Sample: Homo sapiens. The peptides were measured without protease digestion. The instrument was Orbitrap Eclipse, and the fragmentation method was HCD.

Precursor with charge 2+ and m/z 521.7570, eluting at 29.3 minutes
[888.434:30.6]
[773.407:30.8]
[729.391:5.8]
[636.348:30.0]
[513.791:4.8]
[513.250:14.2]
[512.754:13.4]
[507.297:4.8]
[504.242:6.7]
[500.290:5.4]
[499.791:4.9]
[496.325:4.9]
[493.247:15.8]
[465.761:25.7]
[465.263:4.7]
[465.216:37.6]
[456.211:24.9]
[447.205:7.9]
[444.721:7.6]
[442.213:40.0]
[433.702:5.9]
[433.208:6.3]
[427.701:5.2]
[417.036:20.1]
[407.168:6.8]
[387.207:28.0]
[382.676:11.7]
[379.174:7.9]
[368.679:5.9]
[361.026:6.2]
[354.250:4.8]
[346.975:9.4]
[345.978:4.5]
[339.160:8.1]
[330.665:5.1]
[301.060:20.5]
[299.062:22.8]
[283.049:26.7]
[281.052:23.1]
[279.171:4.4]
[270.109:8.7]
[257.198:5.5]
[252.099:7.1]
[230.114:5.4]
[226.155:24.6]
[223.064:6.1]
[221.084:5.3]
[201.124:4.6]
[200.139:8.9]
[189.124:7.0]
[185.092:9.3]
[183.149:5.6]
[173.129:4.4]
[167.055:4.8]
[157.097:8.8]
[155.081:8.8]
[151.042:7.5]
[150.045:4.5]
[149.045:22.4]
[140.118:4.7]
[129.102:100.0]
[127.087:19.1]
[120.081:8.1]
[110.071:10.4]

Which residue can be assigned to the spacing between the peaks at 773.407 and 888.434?
Measured gap 115.027 versus residue mass 115.027: a match to aspartate (D).

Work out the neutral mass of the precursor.
Computed: 1041.499 Da. Method: (m/z − 1.00728) × 2.

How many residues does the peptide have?
9 residues long.

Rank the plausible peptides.
GPDHNRSFI (prob. 99%)

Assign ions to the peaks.
773.407: y6+; 888.434: y7+; 636.348: y5+; 387.207: y6++; 456.211: b8++; 127.087: a2+; 493.247: y8++; 513.250: parent-NH3++; 512.754: parent-H2O++; 382.676: b7++; 110.071: Imm-H; 155.081: b2+; 270.109: b3+; 120.081: Imm-F; 339.160: b6++; 447.205: b8-H2O++; 379.174: a4+; 444.721: y7++; 252.099: b3-H2O+; 407.168: b4+; 279.171: y2+

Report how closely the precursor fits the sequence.
The error is +0.2 ppm relative to the theoretical m/z of 521.7569.

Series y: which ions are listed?
y2, y5, y6, y7 and y8.

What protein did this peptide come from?
ATP-dependent RNA helicase A (DHX9, Q08211), residues 204 to 212.